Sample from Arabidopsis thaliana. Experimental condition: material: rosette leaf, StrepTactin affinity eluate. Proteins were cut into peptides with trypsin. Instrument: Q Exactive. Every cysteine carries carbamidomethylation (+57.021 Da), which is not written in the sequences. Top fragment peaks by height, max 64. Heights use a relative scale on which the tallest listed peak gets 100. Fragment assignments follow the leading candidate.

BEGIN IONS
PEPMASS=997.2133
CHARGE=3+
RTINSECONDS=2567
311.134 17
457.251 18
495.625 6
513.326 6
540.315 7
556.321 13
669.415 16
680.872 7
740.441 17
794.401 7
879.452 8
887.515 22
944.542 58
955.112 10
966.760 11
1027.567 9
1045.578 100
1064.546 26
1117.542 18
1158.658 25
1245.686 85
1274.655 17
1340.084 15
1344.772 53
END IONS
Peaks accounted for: y5 (457.251), y6 (556.321), y7 (669.415), y8 (740.441), y9 (887.515), y10 (944.542), y11 (1045.578), y12 (1158.658), y13 (1245.686), y14 (1344.772), y21^2 (1027.567), b2 (311.134), b9 (1064.546), b11 (1274.655), internal-PVSKQ (540.315)
Best hit: YFVDPVSKQPIVNSAVSLTGFALVGGPAR, probability 0.99
Chemical formula: C138H217N35O39 | Mass error: +3.6 ppm | Neutral mass: 2988.618 Da | Residues whose order the peaks leave open: Y1-F2, V3-K8, P10-I11, V12-A15, G25-R29